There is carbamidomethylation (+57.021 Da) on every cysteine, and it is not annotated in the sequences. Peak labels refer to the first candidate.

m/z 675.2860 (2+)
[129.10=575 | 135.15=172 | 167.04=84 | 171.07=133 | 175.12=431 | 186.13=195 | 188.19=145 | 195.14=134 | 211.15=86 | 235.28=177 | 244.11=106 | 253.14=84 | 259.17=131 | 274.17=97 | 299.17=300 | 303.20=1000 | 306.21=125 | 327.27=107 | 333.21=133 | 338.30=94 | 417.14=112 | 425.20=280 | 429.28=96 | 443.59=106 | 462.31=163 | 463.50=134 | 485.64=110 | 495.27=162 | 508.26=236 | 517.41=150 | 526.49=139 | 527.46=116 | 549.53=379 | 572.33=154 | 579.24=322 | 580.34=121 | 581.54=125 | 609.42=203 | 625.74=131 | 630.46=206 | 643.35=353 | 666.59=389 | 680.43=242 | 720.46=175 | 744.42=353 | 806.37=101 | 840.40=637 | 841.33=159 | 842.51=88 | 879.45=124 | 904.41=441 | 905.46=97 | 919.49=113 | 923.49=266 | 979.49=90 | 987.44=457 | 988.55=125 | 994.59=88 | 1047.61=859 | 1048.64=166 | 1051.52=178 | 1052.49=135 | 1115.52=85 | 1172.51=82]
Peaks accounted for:
y1	175.12
y2	338.30
y3	425.20
y4	572.33
y5	643.35
y6	744.42
y7	904.41
y8	1051.52
y8^2	526.49
b2	171.07
b3	299.17
b4-NH3	429.28
parent-H2O^2	666.59
y7 isotope	905.46
y8 isotope	1052.49
What it could be:
  LGQM[Oxidation]CTAM[Oxidation]SYR, almost certain, 99%
Elemental formula: C53H88N16O19S3; Calculated mass: 1348.5574 Da; Precursor mass error: +0.1 ppm; Bonds covered: 9 of 10; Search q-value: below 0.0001; From protein: Luciferase-like protein (MSMEI_5564, I7GFN4); Location: 79-89; Protein's organism: Mycolicibacterium smegmatis

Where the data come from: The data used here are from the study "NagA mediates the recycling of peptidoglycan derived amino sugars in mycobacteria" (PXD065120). Organism: Mycolicibacterium smegmatis. Sample conditions: material: whole cells; medium: Middlebrook 7H9; time: mid-exponential phase (OD600 0.8); genotype: wild type. The protease used was trypsin. Mass spectrometer used: Orbitrap Fusion. Fragment tolerance: 0.5 m/z.